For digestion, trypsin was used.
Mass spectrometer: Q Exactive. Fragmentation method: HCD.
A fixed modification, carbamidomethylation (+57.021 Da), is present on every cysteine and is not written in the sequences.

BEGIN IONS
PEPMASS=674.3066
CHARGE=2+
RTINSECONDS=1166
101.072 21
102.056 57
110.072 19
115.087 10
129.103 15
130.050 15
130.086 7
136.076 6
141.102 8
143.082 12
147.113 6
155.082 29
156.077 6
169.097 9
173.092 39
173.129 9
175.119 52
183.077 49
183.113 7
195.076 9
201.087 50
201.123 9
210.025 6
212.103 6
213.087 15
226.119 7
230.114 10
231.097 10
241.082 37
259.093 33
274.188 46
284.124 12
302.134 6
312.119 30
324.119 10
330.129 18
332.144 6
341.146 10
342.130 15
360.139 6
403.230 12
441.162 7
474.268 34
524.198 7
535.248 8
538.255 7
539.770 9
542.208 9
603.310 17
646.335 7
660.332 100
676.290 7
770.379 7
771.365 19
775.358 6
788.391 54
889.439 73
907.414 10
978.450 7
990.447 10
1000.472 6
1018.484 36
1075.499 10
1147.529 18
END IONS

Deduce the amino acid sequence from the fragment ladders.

Precursor m/z = 674.3066, charge = 2+, neutral mass = 1346.599 Da.

y series | from C-terminus | start H2O + H+ (19.018):
y1 175.119: +156.101 = R
y2 274.188: +99.069 = V
y3 403.230: +129.042 = E
y4 474.268: +71.038 = A
y5 603.310: +129.042 = E
y6 660.332: +57.022 = G
y7 788.391: +128.059 = Q
y8 889.439: +101.048 = T
y9 1018.484: +129.045 = E
y10 1147.529: +129.045 = E
Subtract the last y ion from the whole peptide (MH+): 200.08 = a gap, perhaps A + E

With a proton (1.007) as the starting point, the b ladder from the N-terminus reads:
b2 201.087: +200.080 = a gap, perhaps A + E
b3 330.129: +129.042 = E

That gives <200.080>EETQGEAEVR; these steps do not settle the rest.

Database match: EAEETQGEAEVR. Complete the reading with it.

Gap 200.080 -> EA (200.080)
Calculated mass 1346.595 Da; observed 1346.599 Da.

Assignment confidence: 99%
Peak identities: 101.072: imm(Q); 102.056: a1+; 173.092: a2+; 175.119: y1+; 183.077: b2-H2O+; 201.087: b2+; 212.103: int. TQ-H2O; 213.087: int. ET-H2O; 230.114: int. TQ; 231.097: int. ET; 241.082: int. EE-H2O; 259.093: int. EE; 274.188: y2+; 302.134: a3+; 312.119: b3-H2O+; 330.129: b3+; 342.130: int. EET-H2O; 360.139: int. EET; 403.230: y3+; 441.162: b4-H2O+; 474.268: y4+; 542.208: b5-H2O+; 603.310: y5+; 660.332: y6+; 770.379: y7-H2O+; 771.365: y7-NH3+; 788.391: y7+; 889.439: y8+; 1000.472: y9-H2O+; 1018.484: y9+; 1147.529: y10+